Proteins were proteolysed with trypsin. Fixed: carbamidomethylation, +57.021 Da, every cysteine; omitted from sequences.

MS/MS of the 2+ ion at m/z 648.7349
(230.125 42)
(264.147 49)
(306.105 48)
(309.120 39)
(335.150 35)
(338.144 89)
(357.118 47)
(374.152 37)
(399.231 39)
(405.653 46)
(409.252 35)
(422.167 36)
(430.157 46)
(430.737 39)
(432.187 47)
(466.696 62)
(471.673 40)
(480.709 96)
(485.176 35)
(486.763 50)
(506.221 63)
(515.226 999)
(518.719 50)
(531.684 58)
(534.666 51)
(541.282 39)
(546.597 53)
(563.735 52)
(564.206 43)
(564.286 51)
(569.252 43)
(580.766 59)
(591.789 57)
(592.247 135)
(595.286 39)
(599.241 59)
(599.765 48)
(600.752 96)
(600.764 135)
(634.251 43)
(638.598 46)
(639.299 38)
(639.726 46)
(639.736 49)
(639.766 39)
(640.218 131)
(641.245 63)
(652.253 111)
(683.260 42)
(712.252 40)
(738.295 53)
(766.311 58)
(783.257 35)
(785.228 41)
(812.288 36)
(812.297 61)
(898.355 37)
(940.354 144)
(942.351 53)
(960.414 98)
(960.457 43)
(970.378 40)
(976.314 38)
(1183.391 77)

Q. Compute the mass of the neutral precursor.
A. Result 1295.455 Da; calc: (m/z − 1.00728) × 2.

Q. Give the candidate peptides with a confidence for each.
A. IY[Phospho]QCTECDK, confident, 99%

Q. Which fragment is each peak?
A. {"357.12": "b2", "422.17": "y3", "485.18": "b3", "634.25": "y5-H2O", "639.73": "precursor-H2O^2+", "640.22": "precursor-NH3^2+", "652.25": "y5", "812.29": "y6", "940.35": "y7", "1183.39": "y8"}

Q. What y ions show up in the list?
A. y3, y5, y6, y7 and y8.

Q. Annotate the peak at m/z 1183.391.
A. The ion y8 gives the peak at m/z 1183.391; it corresponds to the last 8 residues (YQCTECDK), charge 1+.